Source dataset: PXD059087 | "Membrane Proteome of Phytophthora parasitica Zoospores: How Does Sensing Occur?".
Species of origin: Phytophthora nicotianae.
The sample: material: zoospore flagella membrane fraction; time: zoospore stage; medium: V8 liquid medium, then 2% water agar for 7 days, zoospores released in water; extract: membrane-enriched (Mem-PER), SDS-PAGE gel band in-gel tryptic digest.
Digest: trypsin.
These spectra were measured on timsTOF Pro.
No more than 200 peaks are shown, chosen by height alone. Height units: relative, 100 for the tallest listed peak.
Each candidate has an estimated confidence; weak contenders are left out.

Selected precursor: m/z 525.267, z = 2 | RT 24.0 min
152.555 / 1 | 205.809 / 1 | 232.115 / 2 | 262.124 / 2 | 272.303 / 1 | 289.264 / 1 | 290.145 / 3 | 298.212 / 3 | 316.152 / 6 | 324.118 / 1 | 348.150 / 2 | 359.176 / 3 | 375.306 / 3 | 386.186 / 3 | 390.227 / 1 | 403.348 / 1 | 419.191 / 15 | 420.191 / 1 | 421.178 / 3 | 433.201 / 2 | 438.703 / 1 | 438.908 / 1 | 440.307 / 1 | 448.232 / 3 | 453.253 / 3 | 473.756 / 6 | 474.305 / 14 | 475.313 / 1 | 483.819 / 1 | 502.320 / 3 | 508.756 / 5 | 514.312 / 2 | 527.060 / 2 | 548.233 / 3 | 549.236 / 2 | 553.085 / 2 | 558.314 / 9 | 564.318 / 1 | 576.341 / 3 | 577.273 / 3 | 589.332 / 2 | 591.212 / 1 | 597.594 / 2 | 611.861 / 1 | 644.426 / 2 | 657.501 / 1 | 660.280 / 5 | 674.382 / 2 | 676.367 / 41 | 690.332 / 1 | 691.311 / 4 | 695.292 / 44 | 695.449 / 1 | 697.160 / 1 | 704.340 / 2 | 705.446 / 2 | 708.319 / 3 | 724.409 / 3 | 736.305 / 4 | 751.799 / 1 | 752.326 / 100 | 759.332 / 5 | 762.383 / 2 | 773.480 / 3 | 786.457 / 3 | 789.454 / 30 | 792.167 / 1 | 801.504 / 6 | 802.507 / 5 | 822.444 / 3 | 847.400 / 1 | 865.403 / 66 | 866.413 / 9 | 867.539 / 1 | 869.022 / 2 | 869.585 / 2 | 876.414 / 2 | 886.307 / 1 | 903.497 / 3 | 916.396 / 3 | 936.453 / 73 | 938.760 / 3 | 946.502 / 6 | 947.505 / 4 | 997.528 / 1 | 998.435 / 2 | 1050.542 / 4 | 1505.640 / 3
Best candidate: IALGFEEDR
Chance of being right: 99%
Mods: none
Matched intensity: 55%
Cleavages seen: 7 of 8
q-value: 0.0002
Measured neutral mass: 1048.519 Da
Residues whose order the peaks leave open: D8-R9
What each peak is:
mz,ion
752.326,y_6
936.453,y_8
865.403,y_7
695.292,y_5
419.191,y_3
866.413,y_7 13C
298.212,b_3
290.145,y_2
548.233,y_4
348.150,y_5++
433.201,y_7++
847.400,y_7-H2O
420.191,y_3 13C